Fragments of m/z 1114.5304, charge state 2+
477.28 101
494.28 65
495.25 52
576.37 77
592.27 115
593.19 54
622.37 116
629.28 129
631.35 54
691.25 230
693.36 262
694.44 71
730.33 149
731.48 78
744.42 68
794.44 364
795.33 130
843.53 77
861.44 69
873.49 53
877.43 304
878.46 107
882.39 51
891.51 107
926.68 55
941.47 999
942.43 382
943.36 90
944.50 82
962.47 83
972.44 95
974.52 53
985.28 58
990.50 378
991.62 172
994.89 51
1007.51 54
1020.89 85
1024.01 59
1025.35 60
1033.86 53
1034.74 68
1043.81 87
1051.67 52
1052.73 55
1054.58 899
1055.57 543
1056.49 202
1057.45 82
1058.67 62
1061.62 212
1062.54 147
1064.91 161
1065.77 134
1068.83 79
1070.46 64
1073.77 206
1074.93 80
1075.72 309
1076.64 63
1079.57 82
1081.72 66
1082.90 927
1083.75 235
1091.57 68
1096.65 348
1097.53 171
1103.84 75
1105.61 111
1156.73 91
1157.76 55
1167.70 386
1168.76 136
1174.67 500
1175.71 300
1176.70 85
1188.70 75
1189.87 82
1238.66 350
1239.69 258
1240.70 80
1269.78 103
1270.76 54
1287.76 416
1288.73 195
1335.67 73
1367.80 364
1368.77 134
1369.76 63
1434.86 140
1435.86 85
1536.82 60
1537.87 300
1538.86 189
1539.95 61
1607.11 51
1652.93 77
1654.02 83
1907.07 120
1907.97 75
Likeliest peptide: VPYTDDGLEAIIFTAQGDM(ox)R - 99%
Calculated mass: 2227.0467 Da
Precursor mass error: -0.2 ppm
Explained intensity: 63%
Bond coverage: 12 of 19
From protein: Replication factor C subunit 2 (RFC2, P35250)
Observed mass: 2227.046 Da
Fragment assignments: y4-NH3 = 477.28, y4 = 494.28, b5 = 576.37, y5 = 622.37, b6 = 691.25, y6 = 693.36, y6 13C = 694.44, b7-H2O = 730.33, b7-H2O 13C = 731.48, y7 = 794.44, y7 13C = 795.33, b8-H2O = 843.53, b8 = 861.44, y8 = 941.47, y8 13C = 942.43, a9 = 962.47, b9-H2O = 972.44, b9 = 990.50, b9 13C = 991.62, y18-H2O^2 = 1007.51, y9 = 1054.58, y9 13C = 1055.57, b10 = 1061.62, b10 13C = 1062.54, parent-H2O^2 = 1105.61, b11-H2O = 1156.73, b11-H2O 13C = 1157.76, y10 = 1167.70, y10 13C = 1168.76, b11 = 1174.67, b11 13C = 1175.71, y11 = 1238.66, y11 13C = 1239.69, b12-H2O = 1269.78, b12-H2O 13C = 1270.76, b12 = 1287.76, b12 13C = 1288.73, y12 = 1367.80, y12 13C = 1368.77, b13 = 1434.86, b13 13C = 1435.86, y14 = 1537.87, y14 13C = 1538.86, y15 = 1652.93, y15 13C = 1654.02, b18 = 1907.07, b18 13C = 1907.97

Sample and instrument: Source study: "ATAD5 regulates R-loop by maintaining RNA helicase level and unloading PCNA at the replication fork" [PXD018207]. The origin of the sample is Homo sapiens. HEK293T nuclear extracts, Strep-Tactin pull-down of Strep-tagII-ATAD5, desthiobiotin elution, SDS-PAGE, in-gel trypsin digestion; EASY-nLC 1200 with PepMap C18 column, Orbitrap Fusion Lumos MS/MS. The sample was digested using trypsin. Note that the data were acquired on Orbitrap Fusion Lumos with CID fragmentation. Fragments were measured at unit resolution, so match them within 0.5 m/z.